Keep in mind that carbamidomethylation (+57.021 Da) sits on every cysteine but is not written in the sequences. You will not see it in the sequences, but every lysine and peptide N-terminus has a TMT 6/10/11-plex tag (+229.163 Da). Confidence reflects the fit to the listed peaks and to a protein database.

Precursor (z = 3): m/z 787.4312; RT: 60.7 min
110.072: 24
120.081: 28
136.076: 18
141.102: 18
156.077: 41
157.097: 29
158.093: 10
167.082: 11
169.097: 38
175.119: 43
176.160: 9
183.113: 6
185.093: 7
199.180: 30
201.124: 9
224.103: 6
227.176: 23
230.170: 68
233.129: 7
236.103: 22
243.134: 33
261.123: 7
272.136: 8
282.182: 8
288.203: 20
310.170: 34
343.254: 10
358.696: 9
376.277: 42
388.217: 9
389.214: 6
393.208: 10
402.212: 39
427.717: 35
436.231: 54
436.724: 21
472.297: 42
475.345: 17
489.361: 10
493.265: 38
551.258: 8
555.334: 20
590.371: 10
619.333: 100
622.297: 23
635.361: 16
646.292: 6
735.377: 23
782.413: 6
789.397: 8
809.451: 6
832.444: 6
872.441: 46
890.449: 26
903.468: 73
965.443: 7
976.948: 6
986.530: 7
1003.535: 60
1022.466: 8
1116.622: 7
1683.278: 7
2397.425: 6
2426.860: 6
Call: LEM(+15.99)PSSLLLEVPALADFNR [99%]
Mods: oxidation on M3
Elemental formula: C103[13C]4H175N24[15N]O32S
Calculated monoisotopic mass: 2359.2660 Da
Explained intensity: 62%
Cleavages seen: 12 of 18
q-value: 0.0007
Protein: Dystrophin (Dmd, P11531)
Organism: Mus musculus
Assigned peaks: 175.119 -> y1, 436.231 -> y3, 551.258 -> y4, 622.297 -> y5, 735.377 -> y6, 903.468 -> y8, 343.254 -> b1, 472.297 -> b2, 619.333 -> b3, 890.449 -> b6, 1003.535 -> b7, 1116.622 -> b8, 158.093 -> y1-NH3, 272.136 -> y2-NH3, 789.397 -> y7-NH3, 555.334 -> b3-CH4SO, 872.441 -> b6-H2O, 141.102 -> internal PA-CO, 157.097 -> internal PS-CO, 167.082 -> internal PS-H2O, 169.097 -> internal PA, 183.113 -> internal SL-H2O, 185.093 -> internal PS, 199.180 -> internal LL-CO, 201.124 -> internal SL, 227.176 -> internal LL, 243.134 -> internal LE, 282.182 -> internal PAL, 120.081 -> imm. F, 230.170 -> whole tag

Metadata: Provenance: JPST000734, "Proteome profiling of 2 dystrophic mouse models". The sample under study is from Mus musculus. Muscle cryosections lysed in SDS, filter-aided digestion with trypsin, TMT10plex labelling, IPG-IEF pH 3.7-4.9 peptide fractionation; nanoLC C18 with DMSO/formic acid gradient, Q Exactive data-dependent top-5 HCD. Recorded for this sample: strain: C57BL/6 background; material: tibialis anterior muscle; health: mixed: healthy and Duchenne muscular dystrophy models; multiplexed genotypes: wild type, mdx, mdx52 (3 mice each); fraction: IEF fraction 21. Cleavage enzyme: trypsin. Spectra were recorded on Q Exactive using HCD fragmentation.